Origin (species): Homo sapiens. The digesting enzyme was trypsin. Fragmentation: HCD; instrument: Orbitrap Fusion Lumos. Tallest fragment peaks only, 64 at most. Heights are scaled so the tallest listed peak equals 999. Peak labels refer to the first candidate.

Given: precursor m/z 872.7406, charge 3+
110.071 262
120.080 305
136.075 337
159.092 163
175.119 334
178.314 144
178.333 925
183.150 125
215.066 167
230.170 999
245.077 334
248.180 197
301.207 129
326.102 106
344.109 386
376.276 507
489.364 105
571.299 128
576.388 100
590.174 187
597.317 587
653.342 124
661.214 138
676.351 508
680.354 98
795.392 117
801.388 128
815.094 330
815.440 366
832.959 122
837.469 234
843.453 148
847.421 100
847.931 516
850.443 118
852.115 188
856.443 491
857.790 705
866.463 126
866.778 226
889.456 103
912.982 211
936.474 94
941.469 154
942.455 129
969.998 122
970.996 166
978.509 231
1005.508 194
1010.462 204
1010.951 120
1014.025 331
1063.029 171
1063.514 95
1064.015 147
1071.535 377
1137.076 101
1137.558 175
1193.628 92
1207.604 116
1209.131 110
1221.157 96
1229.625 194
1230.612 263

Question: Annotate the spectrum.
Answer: 120.080 immonium F; 175.119 y1; 215.066 b2; 230.170 intact tag; 326.102 b3-H2O; 344.109 b3; 590.174 b5; 597.317 y4; 661.214 b6; 801.388 y17 3+; 847.931 y11-NH3 2+; 856.443 y11 2+; 912.982 y12 2+; 969.998 y13-NH3 2+; 978.509 y13 2+; 1005.508 y14-NH3 2+; 1010.462 b15 2+; 1014.025 y14 2+; 1063.029 y15-NH3 2+; 1071.535 y15 2+

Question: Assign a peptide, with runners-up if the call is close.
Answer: (+42.01)-GDEMDAMIPEREMK(+229.16)DFQFR - 99%